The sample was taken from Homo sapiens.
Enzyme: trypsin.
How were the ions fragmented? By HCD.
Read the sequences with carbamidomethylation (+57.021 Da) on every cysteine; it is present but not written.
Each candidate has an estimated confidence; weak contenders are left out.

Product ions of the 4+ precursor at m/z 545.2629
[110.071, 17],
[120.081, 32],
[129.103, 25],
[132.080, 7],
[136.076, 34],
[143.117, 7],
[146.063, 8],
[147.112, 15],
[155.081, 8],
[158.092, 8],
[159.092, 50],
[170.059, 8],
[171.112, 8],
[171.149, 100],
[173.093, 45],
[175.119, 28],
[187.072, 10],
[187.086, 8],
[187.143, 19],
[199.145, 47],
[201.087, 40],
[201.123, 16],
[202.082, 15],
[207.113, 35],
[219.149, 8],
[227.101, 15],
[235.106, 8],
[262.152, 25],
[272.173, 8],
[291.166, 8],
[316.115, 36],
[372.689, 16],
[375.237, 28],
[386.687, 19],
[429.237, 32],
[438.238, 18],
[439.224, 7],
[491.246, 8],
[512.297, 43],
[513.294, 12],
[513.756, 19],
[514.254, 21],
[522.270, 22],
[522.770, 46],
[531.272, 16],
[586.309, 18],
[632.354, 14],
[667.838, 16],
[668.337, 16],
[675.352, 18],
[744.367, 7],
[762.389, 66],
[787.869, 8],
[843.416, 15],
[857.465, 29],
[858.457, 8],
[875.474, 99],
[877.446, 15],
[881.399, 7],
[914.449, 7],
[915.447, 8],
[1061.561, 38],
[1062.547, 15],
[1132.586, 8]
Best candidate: VVAEDADSGSNAWLSYHISR picked at isotope +1 [probable, 90%]
Monoisotopic mass: 2176.0185 Da | Protein's organism: Homo sapiens | Observed mass: 2177.022 Da (M+1 peak) | Stretches of unproven order: A3-D5, A6-N11
Fragment ions: 171.149 (a2); 875.474 (y7); 762.389 (y6); 159.092 (immonium W); 199.145 (b2); 522.770 (y8-NH3++); 173.093 (int. AE-CO); 512.297 (y4); 201.087 (int. AE); 1061.561 (y8); 316.115 (int. AED); 136.076 (immonium Y); 429.237 (y7-H2O++); 857.465 (y7-H2O); 175.119 (y1); 375.237 (y3); 262.152 (y2); 522.270 (y8-H2O++); 514.254 (b5); 675.352 (y5); 438.238 (y7++); 110.071 (immonium H); 531.272 (y8++); 201.123 (int. LS); 372.689 (y6-H2O++); 202.082 (int. SN); 187.072 (int. DA); 787.869 (y14-H2O++); 858.457 (y7-NH3); 1132.586 (y9); 171.112 (int. VA); 158.092 (y1-NH3); 881.399 (y16-NH3++); 143.117 (int. VA-CO); 744.367 (y6-H2O)